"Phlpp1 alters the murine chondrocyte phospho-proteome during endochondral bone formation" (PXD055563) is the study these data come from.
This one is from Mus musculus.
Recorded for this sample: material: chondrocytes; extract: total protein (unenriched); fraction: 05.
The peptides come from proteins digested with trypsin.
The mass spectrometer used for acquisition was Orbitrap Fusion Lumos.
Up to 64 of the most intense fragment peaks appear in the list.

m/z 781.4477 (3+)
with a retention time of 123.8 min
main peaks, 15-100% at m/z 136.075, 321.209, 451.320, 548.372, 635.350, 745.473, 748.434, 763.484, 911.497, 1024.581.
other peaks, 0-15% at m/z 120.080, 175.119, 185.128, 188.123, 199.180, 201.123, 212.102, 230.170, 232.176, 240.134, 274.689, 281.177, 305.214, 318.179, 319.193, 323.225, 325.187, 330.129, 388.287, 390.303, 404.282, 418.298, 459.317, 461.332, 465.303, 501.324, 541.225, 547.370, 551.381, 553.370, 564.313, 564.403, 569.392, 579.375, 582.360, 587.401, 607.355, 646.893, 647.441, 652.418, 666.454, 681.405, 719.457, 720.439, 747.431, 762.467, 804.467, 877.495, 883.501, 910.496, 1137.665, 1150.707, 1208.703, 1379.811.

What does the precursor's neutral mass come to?
2341.321 Da, the result of (m/z minus 1.00728) times 3.

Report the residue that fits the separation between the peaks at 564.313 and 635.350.
Measured gap 71.037 versus residue mass 71.037: a match to alanine (A).

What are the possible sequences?
[+304.2071]-VC[+57.0215]ALYILAGTVDDVPK[+304.2071]
Certainty: almost certain
Lower-ranked matches: none found

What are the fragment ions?
136.075	immonium Y
185.128	int(AL)
201.123	int(TV)
274.689	y2^2
305.214	tag ion
330.129	int(VDD)
404.282	b1
451.320	y1
548.372	y2
564.313	b2
607.355	a3
635.350	b3
647.441	y3
720.439	a4
748.434	b4
762.467	y4
877.495	y5
883.501	a5
911.497	b5
1024.581	b6
1137.665	b7
1208.703	b8

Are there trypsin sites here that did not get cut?
Count: 0.

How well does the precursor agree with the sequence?
The deviation from the calculated m/z of 781.4477 is 0.0 ppm.